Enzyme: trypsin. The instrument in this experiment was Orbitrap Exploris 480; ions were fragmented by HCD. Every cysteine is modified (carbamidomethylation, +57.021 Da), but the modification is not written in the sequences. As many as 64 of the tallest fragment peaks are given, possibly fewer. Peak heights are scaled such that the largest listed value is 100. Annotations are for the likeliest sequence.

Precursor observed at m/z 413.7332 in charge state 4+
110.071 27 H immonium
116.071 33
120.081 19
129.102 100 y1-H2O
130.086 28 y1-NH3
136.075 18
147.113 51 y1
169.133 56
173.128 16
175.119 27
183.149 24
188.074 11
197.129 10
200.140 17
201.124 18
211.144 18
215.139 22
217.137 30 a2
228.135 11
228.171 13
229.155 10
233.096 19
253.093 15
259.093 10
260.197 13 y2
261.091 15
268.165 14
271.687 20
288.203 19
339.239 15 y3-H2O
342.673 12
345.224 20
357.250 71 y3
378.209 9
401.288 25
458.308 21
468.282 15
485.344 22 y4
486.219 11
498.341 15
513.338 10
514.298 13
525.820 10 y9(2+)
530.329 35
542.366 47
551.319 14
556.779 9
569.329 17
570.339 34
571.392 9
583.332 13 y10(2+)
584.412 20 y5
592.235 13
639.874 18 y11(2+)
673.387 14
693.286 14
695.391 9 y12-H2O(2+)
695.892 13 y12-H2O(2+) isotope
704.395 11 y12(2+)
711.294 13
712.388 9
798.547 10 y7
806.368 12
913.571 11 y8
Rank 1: LMELDHDTIVKPLK
Estimated confidence: 99%
Chemical formula: C74H126N18O22S | Mass error: +1.3 ppm | Intensity explained: 37% | Bond coverage: 11 of 13 | Measured neutral mass: 1650.904 Da